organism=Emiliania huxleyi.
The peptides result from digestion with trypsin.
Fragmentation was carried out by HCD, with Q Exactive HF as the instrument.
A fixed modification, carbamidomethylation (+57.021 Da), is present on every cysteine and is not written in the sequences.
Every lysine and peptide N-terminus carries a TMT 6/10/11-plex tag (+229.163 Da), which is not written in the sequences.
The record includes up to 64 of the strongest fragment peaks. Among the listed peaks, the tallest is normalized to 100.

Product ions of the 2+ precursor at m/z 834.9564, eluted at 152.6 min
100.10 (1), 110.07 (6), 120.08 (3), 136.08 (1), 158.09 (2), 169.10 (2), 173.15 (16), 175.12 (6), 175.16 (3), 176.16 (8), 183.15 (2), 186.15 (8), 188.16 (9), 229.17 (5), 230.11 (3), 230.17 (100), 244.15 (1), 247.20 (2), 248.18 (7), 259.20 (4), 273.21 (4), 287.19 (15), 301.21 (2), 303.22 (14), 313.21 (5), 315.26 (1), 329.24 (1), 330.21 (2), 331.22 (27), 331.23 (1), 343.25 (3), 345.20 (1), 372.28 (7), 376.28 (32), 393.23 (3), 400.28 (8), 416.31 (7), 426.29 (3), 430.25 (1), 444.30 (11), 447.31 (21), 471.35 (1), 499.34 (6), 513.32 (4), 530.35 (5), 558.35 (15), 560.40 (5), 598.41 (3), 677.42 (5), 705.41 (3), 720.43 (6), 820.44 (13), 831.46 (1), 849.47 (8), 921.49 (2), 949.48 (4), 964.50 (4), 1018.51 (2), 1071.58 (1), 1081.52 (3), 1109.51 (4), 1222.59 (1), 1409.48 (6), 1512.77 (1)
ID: TLNFDECIAK
Estimated confidence: 99%
Theoretical neutral mass: 1667.8958 Da; Mass error: +1.4 ppm; Share of listed intensity explained: 64%; Bond coverage: 9 of 9; Measured neutral mass: 1667.898 Da; Order not shown by the fragments: none
Assigned peaks: {"120.08": "immonium F", "230.17": "intact tag", "303.22": "a1", "331.22": "b1", "376.28": "y1", "416.31": "a2", "426.29": "b2-18", "444.30": "b2", "447.31": "y2", "530.35": "a3", "558.35": "b3", "560.40": "y3", "677.42": "a4", "705.41": "b4", "720.43": "y4", "820.44": "b5", "831.46": "y5-18", "849.47": "y5", "921.49": "a6", "949.48": "b6", "964.50": "y6", "1081.52": "a7", "1109.51": "b7", "1222.59": "b8"}